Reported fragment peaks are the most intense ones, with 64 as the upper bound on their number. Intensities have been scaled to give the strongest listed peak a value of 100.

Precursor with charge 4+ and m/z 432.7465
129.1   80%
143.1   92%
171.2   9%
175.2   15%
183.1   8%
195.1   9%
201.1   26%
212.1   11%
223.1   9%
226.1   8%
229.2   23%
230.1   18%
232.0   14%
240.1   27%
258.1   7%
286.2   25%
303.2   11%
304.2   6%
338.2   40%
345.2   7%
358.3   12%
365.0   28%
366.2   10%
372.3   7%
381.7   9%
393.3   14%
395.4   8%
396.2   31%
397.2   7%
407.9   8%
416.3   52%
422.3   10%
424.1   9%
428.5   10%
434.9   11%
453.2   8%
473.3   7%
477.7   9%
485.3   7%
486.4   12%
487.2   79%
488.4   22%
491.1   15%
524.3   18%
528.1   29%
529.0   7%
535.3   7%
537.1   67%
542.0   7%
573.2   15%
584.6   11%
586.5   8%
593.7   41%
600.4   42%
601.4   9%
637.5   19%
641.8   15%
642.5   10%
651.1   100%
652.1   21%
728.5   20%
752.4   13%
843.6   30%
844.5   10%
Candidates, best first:
1) EQGIDLTKDKLALQR | 0.99
PTMs: none
Elemental formula: C74H130N22O25
Monoisotopic mass: 1726.9577 Da
Error: -0.5 ppm
Cleavages seen: 12 of 14
Protein's organism: Methylorubrum extorquens
Neutral mass: 1726.957 Da
Order not fixed by the main ion series: E1-Q2, G3-I4
Assignments: 651.1 (y11^2) | 487.2 (y4) | 537.1 (y9^2) | 416.3 (y3) | 600.4 (y5) | 593.7 (y10^2) | 396.2 (y10^3) | 843.6 (y7) | 365.0 (y6^2) | 240.1 (b2-H2O) | 286.2 (y2-NH3) | 488.4 (y4 iso1) | 728.5 (y6) | 175.2 (y1) | 486.4 (y8^2) | 303.2 (y2) | 844.5 (y7 iso1) | 422.3 (y7^2) | 601.4 (y5 iso1) | 258.1 (b2)

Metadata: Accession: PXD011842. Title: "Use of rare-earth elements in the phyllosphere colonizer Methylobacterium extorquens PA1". Sample origin: Methylorubrum extorquens PA1. Experimental condition: strain: PA1; material: bacterial cells; setting: in planta (Arabidopsis thaliana phyllosphere). Digestion of the proteins employed trypsin. Instrument: Orbitrap Fusion, HCD. Fragment m/z values are accurate only to about 0.5.